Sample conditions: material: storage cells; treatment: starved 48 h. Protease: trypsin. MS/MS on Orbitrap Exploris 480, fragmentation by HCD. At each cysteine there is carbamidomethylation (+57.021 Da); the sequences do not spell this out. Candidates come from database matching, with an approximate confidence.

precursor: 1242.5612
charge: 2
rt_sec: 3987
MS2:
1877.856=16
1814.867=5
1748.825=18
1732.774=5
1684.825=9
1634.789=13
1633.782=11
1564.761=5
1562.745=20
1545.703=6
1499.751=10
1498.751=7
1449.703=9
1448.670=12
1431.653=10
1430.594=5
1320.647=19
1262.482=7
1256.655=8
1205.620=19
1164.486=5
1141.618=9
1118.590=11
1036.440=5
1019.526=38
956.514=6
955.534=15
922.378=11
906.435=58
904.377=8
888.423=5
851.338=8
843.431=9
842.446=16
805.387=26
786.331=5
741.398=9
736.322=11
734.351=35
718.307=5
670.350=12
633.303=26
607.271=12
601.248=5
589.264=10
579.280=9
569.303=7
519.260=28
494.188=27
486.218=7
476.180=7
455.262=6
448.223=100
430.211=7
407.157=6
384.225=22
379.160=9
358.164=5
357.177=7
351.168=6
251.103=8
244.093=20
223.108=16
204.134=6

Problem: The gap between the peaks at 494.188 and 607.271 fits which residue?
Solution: The residue matching the gap of 113.083 is leucine or isoleucine (L/I), residue mass 113.084.

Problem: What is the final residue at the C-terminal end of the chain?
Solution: Lysine, symbol K.

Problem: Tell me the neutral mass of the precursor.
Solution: Subtract 1.00728 from the m/z and multiply the result by 2: 2483.108 Da.

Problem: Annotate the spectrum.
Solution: y2 +GK 204.134, y3 +M(+15.99) 351.168, y4 +P 448.223, y5 +A 519.260, y6 +N 633.303, y7 +T 734.351, y8 +A 805.387, y9 +T 906.435, y10 +I 1019.526, y11 +V 1118.590, y12 +S 1205.620, y13 +D 1320.647, y15 +NQ 1562.745, y16 +A 1633.782, y17 +D 1748.825, y18 +E 1877.856, b2 +SY 251.103, b3 +Q 379.160, b4 +D 494.188, b5 +L 607.271, b6 +E 736.322, b7 +D 851.338, b8 +A 922.378, b10 +NQ 1164.486, y4-CH4SO 384.225, y4-H2O 430.211, y5-CH4SO 455.262, y6-CH4SO 569.303, y7-CH4SO 670.350, y9-H2O 888.423, y12-CH4SO 1141.618, y13-CH4SO 1256.655, y15-CH4SO 1498.751, y17-CH4SO 1684.825, b4-H2O 476.180, b5-H2O 589.264, b6-H2O 718.307, b8-H2O 904.377, b11-NH3 1262.482, b16-H2O 1732.774, a2 223.108, a5 579.280, int(QD) 244.093, int(QDL) 357.177, int(DLE) 358.164, int(YQD) 407.157, int(QDLE) 486.218, y15-CH4SO 13C 1499.751, y16 13C 1634.789

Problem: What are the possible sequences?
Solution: SYQDLEDANQDSVITATNAPM(+15.99)GK
Reliability: confident, 99%

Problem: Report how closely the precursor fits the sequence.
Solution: Since the calculated m/z is 1242.5634, the error works out to -1.8 ppm.

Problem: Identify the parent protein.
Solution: Uncharacterized protein (RvY_01315-1, A0A1D1UFW2, Ramazzottius varieornatus), residues 63 to 85.

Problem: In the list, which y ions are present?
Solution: y2, y3, y4, y5, y6, y7, y8, y9, y10, y11, y12, y13, y15, y16, y17 and y18.